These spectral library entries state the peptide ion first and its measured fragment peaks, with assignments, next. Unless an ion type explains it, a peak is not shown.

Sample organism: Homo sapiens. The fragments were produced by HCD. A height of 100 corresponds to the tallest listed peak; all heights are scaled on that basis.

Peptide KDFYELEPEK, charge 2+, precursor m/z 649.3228
[
101.11[9] "a1"
102.06[19] "immonium E"
120.08[14] "immonium F"
129.10[91] "y1-H2O"
130.09[27] "y1-NH3"
136.08[23] "immonium Y"
147.11[44] "y1"
226.12[14] "b2-H2O"
227.10[33] "b2-NH3"
243.14[7] "internal EL"
244.13[17] "b2"
258.14[13] "y2-H2O"
263.10[7] "internal DF"
276.16[11] "y2"
283.14[8] "internal FY-CO"
293.11[9] "internal YE"
311.14[9] "internal FY"
355.20[9] "y3-H2O"
373.21[100] "y3"
391.20[9] "b3"
406.20[5] "internal YEL"
426.16[5] "internal DFY"
440.18[6] "internal FYE"
484.24[14] "y4-H2O"
502.25[8] "y4"
615.33[12] "y5"
640.81[6] "parent-NH3^2"
683.31[9] "b5"
744.38[14] "y6"
796.39[7] "b6"
907.44[20] "y7"
925.43[17] "b7"
1054.51[18] "y8"
1151.52[5] "b9"
1169.54[19] "y9"
]
Match probability: 99%

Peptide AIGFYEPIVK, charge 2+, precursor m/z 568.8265
[
120.08[27] "immonium F"
129.10[14] "y1-H2O"
130.09[10] "y1-NH3"
136.08[34] "immonium Y"
147.11[10] "y1"
157.13[100] "a2"
183.15[9] "internal PI-CO"
185.13[26] "b2"
211.14[11] "internal PI"
228.17[2] "y2-H2O"
242.15[14] "b3"
246.18[12] "y2"
265.12[2] "internal YE-CO"
293.11[7] "internal YE"
310.21[15] "internal PIV"
368.16[4] "internal GFY"
390.17[3] "internal YEP"
456.32[54] "y4"
585.36[8] "y5"
748.43[28] "y6"
895.49[7] "y7"
952.52[41] "y8"
]
Match probability: 90%

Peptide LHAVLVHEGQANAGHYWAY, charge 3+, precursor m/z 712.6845
[
110.07[41] "immonium H"
136.08[20] "immonium Y"
159.09[16] "immonium W"
182.08[15] "y1"
209.10[5] "internal HA"
223.15[20] "a2"
251.15[100] "b2"
253.12[8] "y2"
258.12[15] "internal WA"
284.20[9] "internal AVL"
322.19[23] "b3"
350.15[10] "internal YW"
385.74[15] "b7^2"
421.25[7] "b4"
439.19[7] "y3"
450.25[8] "b8^2"
478.77[5] "b9^2"
534.34[9] "b5"
542.79[7] "b10^2"
578.32[6] "b11^2"
633.41[16] "b6"
674.99[13] "y18^3"
699.37[8] "b14^2"
752.32[7] "y13^2"
767.89[22] "b15^2"
849.43[9] "b16^2"
849.93[10] "b16^2 13C"
934.94[5] "y17-NH3^2"
943.45[22] "y17^2"
1052.45[5] "y9"
1237.53[5] "y11"
]
Match probability: 99%

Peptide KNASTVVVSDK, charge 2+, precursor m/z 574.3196
[
101.11[10] "a1"
129.10[100] "y1-H2O"
130.09[13] "y1-NH3"
147.11[28] "y1"
158.09[3] "internal NA-CO"
186.09[3] "internal NA"
199.14[3] "internal VV"
226.12[19] "b2-NH3"
243.15[6] "b2"
262.14[17] "y2"
296.17[3] "b3-H2O"
297.16[7] "b3-NH3"
314.18[3] "b3"
349.17[32] "y3"
387.23[6] "internal STVV"
448.24[21] "y4"
529.30[3] "y5-H2O"
547.31[15] "y5"
565.31[2] "parent-H2O^2"
565.81[12] "parent-NH3^2"
566.31[13] "parent-NH3^2 13C"
601.32[6] "b6"
646.38[7] "y6"
683.38[3] "b7-NH3"
700.40[8] "b7"
747.42[8] "y7"
799.46[3] "b8"
834.45[12] "y8"
905.49[18] "y9"
1001.52[6] "b10"
1019.54[29] "y10"
]
Match probability: 99%

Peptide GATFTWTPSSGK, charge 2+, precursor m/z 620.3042
[
101.07[16] "a2"
120.08[45] "immonium F"
129.07[9] "b2"
129.10[22] "y1-H2O"
130.09[13] "y1-NH3"
147.11[18] "y1"
157.10[13] "internal PS-CO"
159.09[11] "immonium W"
185.09[17] "internal PS"
204.13[13] "y2"
212.10[29] "b3-H2O"
221.13[35] "internal TF-CO"
230.11[32] "b3"
231.11[7] "internal TF-H2O"
249.12[17] "internal TF"
288.13[12] "internal TW"
291.17[13] "y3"
359.17[12] "b4-H2O"
378.20[7] "y4"
457.24[9] "y5-H2O"
460.22[7] "b5-H2O"
475.25[100] "y5"
547.27[15] "y10-H2O^2"
576.30[53] "y6"
762.38[51] "y7"
863.43[67] "y8"
1010.50[19] "y9"
]
Match probability: 99%

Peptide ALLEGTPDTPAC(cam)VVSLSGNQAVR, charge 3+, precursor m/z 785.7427
[
101.07[15] "immonium Q"
102.06[12] "immonium E"
133.04[13] "immonium C(cam)"
157.13[18] "a2"
169.10[11] "internal PA"
171.11[11] "internal AV"
173.13[14] "internal SL-CO"
175.12[67] "y1"
185.13[38] "b2"
199.11[15] "internal TP"
201.12[23] "internal SL"
213.09[15] "internal PD"
215.14[20] "internal LE-CO"
243.13[16] "internal LE"
298.21[14] "b3"
329.13[17] "internal PAC(cam)"
428.20[11] "internal PAC(cam)V"
567.32[20] "b6-H2O"
585.33[29] "b6"
587.33[11] "y5"
644.35[76] "y6"
731.38[100] "y7"
844.46[34] "y8"
898.45[15] "b9"
931.50[83] "y9"
1030.57[33] "y10"
]
Match probability: 99%